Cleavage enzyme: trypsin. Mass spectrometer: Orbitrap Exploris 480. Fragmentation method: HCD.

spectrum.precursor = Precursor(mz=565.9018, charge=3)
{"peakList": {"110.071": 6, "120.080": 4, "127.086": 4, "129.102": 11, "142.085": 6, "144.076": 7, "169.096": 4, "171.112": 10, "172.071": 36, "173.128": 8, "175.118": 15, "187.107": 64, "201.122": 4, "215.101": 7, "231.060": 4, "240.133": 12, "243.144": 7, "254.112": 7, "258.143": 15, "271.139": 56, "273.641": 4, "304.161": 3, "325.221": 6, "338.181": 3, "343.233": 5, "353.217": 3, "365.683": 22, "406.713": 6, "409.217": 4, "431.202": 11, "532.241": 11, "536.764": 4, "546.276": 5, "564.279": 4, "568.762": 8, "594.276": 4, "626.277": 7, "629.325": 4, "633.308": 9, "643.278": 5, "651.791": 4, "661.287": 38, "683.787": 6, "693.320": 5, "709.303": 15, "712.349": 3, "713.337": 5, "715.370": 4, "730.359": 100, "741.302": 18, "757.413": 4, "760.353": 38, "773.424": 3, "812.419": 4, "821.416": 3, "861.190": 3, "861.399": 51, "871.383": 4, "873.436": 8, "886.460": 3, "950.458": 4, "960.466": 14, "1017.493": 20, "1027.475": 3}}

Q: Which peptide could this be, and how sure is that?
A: DVDDDGEEKELM(+15.99)ER
Confidence in the match: 99%

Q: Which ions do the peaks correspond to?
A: 187.107 is a(2), 741.302 is y(12)²⁺, 175.118 is y(1), 709.303 is y(12)-CH4SO²⁺, 568.762 is y(9)²⁺, 215.101 is b(2), 626.277 is y(10)²⁺, 683.787 is y(11)²⁺, 693.320 is y(5), 757.413 is y(6)-CH4SO, 594.276 is y(10)-CH4SO²⁺, 536.764 is y(9)-CH4SO²⁺, 629.325 is y(5)-CH4SO, 564.279 is y(4), 651.791 is y(11)-CH4SO²⁺, 273.641 is y(4)-H2O²⁺, 950.458 is y(7), 886.460 is y(7)-CH4SO, 304.161 is y(2), 821.416 is y(6)
Likely co-fragmented peptide: LGSLVENNER, charge 2, m/z 565.79; its peaks: 171.112 is b(2), 258.143 is b(3), 532.241 is y(4), 661.287 is y(5), 760.353 is y(6), 873.436 is y(7), 960.466 is y(8), 1017.493 is y(9)